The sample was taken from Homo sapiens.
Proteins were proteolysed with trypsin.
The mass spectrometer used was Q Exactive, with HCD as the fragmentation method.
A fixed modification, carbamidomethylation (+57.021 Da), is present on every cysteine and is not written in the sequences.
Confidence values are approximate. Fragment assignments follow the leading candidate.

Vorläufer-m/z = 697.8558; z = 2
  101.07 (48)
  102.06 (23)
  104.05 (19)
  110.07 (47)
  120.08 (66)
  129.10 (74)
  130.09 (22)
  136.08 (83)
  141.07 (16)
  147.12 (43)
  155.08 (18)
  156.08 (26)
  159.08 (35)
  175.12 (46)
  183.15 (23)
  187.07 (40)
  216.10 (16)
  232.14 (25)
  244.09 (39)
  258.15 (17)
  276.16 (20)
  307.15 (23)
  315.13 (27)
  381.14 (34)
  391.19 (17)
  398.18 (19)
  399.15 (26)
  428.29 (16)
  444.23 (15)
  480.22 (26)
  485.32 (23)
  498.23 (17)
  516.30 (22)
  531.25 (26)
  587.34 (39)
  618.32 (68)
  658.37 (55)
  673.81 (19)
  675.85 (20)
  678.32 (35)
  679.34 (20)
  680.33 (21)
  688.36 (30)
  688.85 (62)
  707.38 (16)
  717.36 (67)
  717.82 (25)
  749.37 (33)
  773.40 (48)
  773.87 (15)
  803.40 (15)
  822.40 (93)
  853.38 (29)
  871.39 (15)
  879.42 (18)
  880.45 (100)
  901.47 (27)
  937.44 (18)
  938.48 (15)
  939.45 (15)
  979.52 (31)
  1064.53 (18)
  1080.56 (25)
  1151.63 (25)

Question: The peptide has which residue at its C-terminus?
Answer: Lysine (K).

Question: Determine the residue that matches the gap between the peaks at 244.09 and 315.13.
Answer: Subtraction gives 71.04, which matches the residue mass of alanine (A) (71.04).

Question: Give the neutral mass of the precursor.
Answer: It comes to 1393.697 Da, via (m/z − 1.00728) × 2.

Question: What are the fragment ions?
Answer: 147.12 = y1 +K, 276.16 = y2 +E, 391.19 = y3 +D, 618.32 = y6 +GGL, 880.45 = y8 +YV, 979.52 = y9 +V, 1080.56 = y10 +T, 1151.63 = y11 +A, 244.09 = b2 +QD, 315.13 = b3 +A, 678.32 = b6 +TVY, 129.10 = y1-H2O, 130.09 = y1-NH3, 258.15 = y2-H2O, 398.18 = b4-H2O, 399.15 = b4-NH3, 498.23 = b5-NH3, 101.07 = a1, 216.10 = a2, 688.85 = precursor-H2O 2+, 102.06 = immonium E, 136.08 = immonium Y

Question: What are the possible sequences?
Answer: QDATVYVGGLDEK
Est. probability: 0.99